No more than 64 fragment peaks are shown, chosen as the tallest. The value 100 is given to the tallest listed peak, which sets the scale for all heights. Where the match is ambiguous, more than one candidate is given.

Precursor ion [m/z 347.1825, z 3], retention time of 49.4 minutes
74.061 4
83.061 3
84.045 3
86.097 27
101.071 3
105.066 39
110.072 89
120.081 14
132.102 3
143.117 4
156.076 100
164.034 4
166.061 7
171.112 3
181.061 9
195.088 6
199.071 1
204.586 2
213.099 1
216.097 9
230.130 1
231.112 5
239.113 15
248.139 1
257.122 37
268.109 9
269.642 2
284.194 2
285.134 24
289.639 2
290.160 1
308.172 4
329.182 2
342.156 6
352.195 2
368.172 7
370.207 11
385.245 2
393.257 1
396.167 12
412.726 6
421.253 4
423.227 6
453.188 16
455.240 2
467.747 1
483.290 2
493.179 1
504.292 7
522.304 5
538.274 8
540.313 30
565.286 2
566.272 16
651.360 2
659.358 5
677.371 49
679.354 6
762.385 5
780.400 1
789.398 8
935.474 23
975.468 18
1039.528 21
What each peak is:
156.076 → y1 +H
257.122 → y2 +T
370.207 → y3 +I
483.290 → y4 +L
540.313 → y5 +G
677.371 → y6 +H
412.726 → y7^2+ +F
216.097 → b2 +SQ
239.113 → y2-H2O
352.195 → y3-H2O
522.304 → y5-H2O
659.358 → y6-H2O
935.474 → y8-NH3
467.747 → y8-H2O^2+
199.071 → b2-NH3
1039.528 → parent
143.117 → int(GL-CO)
171.112 → int(GL)
195.088 → int(HG)
284.194 → int(GLI)
285.134 → int(FH)
308.172 → int(HGL)
342.156 → int(FHG)
385.245 → int(GLIT)
421.253 → int(HGLI)
455.240 → int(FHGL)
74.061 → imm. T
84.045 → imm. Q-NH3
86.097 → imm. L/I
101.071 → imm. Q
110.072 → imm. H
120.081 → imm. F
Putative peptide: SQFHGLITH (99%)
Precursor mass error: +1.0 ppm | Backbone bonds with an ion: 7 of 8 | Protein's organism: Homo sapiens | Observed mass: 1038.526 Da

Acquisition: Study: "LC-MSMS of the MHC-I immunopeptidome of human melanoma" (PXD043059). The specimen is from Homo sapiens. Experimental condition: extract: MHC class I immunoprecipitated peptides. There was no protease digestion in this experiment. Instrument = orbitrap.